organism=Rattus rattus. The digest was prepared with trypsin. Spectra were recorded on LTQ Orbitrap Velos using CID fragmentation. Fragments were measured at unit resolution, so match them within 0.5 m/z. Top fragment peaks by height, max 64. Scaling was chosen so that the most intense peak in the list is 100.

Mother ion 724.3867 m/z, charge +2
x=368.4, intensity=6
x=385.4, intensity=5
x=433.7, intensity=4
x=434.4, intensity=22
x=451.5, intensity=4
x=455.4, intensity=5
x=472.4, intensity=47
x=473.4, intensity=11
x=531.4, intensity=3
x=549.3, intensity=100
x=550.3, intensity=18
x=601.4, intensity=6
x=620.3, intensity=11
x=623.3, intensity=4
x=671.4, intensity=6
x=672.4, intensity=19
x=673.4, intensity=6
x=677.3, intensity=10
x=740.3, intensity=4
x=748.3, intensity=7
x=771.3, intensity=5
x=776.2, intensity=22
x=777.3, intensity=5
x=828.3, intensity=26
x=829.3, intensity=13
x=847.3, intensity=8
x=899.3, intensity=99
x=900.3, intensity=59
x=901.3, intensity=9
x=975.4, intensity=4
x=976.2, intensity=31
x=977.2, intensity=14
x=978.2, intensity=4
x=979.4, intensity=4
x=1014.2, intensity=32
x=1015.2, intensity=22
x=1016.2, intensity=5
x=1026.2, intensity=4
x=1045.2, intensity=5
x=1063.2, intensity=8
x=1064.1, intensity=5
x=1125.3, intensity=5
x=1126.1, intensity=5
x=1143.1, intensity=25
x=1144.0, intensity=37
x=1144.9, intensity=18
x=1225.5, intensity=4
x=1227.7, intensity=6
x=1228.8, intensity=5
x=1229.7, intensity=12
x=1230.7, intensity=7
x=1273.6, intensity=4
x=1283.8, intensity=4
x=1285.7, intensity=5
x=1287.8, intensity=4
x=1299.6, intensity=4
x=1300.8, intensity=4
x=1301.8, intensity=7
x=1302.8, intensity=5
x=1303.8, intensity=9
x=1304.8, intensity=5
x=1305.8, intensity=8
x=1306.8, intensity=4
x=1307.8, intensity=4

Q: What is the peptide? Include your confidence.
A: [+304.2054]-EDAGVAESPLR (99%)

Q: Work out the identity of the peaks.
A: [(549.3, "b2"), (899.3, "y9"), (900.3, "y9 isotope"), (472.4, "y4"), (1014.2, "y10"), (976.2, "b7"), (828.3, "y8"), (1015.2, "y10 isotope"), (776.2, "b5"), (672.4, "y6"), (550.3, "b2 isotope"), (977.2, "b7 isotope"), (620.3, "b3"), (473.4, "y4 isotope"), (677.3, "b4"), (847.3, "b6"), (673.4, "y6 isotope"), (601.4, "y5"), (771.3, "y7"), (777.3, "b5 isotope"), (1273.6, "b10")]

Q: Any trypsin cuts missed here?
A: Count: 0.

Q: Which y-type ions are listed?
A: y4, y5, y6, y7, y8, y9 and y10.